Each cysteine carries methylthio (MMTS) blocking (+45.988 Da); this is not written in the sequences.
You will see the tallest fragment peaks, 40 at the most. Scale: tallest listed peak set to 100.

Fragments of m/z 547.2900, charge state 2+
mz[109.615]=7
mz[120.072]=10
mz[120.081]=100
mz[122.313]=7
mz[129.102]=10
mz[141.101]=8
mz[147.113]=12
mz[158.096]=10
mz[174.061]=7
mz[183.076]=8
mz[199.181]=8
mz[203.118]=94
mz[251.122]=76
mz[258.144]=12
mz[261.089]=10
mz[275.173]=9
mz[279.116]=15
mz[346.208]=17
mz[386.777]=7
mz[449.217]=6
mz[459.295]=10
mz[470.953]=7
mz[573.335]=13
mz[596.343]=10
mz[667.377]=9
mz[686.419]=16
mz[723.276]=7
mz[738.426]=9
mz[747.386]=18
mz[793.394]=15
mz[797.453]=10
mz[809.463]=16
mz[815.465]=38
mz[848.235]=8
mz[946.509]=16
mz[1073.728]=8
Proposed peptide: FMELNLAQK
Confidence in the match: very high, 99%
Molecular formula: C49H80N12O14S
Calculated mass: 1092.5638 Da
Share of listed intensity explained: 57%
Species: Homo sapiens
Precursor neutral mass: 1092.565 Da
Stretches of unproven order: none
Fragment matches:
- 120.081: imm. F
- 129.102: y(1)-18
- 147.113: y(1)
- 251.122: a(2)
- 258.144: y(2)-17
- 261.089: internal ME
- 275.173: y(2)
- 279.116: b(2)
- 346.208: y(3)
- 459.295: y(4)
- 573.335: y(5)
- 686.419: y(6)
- 797.453: y(7)-18
- 815.465: y(7)
- 946.509: y(8)

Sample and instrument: Organism: Homo sapiens. Recorded for this sample: strain: HEK293T; material: whole-cell lysate; extract: none (whole-cell digest); pool: Control-PEROXO and HA-PEROXO cells combined, high pH fractionated. Digested with trypsin. Data were collected on Q Exactive HF-X.